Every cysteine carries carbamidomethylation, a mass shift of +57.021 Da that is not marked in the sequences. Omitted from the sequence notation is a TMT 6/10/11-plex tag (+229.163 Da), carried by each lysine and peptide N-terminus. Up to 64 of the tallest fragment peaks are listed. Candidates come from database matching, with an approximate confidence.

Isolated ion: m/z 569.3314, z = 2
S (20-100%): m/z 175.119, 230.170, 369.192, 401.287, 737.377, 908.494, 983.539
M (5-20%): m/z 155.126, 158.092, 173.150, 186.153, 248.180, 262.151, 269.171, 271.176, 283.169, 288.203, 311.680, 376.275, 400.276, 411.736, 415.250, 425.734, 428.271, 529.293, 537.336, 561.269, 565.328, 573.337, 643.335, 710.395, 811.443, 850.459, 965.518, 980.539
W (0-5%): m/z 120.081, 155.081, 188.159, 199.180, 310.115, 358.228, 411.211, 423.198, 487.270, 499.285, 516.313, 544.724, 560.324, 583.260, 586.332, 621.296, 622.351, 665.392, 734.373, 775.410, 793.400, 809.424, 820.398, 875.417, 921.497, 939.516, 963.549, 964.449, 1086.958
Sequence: PTHGDIIR (95%)
Chemical formula: C47[13C]4H85N14[15N]O14
Theoretical neutral mass: 1136.6505 Da
Bond coverage: 7 of 7
Precursor neutral mass: 1136.648 Da
Order not fixed by the main ion series: none
Peak assignments: [(369.192, "b5(2+)"), (175.119, "y1"), (230.170, "tag ion"), (737.377, "b5"), (401.287, "y3"), (425.734, "b6(2+)"), (428.271, "b2"), (158.092, "y1-NH3"), (850.459, "b6"), (573.337, "y5"), (271.176, "y2-NH3"), (710.395, "y6"), (811.443, "y7"), (311.680, "b4(2+)"), (537.336, "a3"), (565.328, "b3"), (288.203, "y2"), (400.276, "a2"), (499.285, "y4-NH3"), (963.549, "b7"), (310.115, "HGD internal"), (622.351, "b4"), (423.198, "HGDI internal"), (560.324, "parent-H2O(2+)"), (516.313, "y4")]

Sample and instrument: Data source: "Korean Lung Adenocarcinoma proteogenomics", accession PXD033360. organism=Homo sapiens. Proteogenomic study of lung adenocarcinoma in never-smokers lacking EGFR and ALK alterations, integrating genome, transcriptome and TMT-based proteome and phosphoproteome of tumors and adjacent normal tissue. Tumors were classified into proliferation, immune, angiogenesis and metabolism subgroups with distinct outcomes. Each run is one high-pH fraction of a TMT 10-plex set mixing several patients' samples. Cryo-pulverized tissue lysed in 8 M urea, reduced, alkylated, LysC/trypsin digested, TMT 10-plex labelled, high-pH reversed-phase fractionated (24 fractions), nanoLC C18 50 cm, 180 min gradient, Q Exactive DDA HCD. The sample: material: lung tissue; clinical group: never-smoker lung adenocarcinoma without EGFR or ALK alteration; extract: tryptic peptides, high-pH reversed-phase fraction, global proteome; fraction: 7. Peptides were produced with trypsin as the protease. Acquired on Q Exactive with HCD.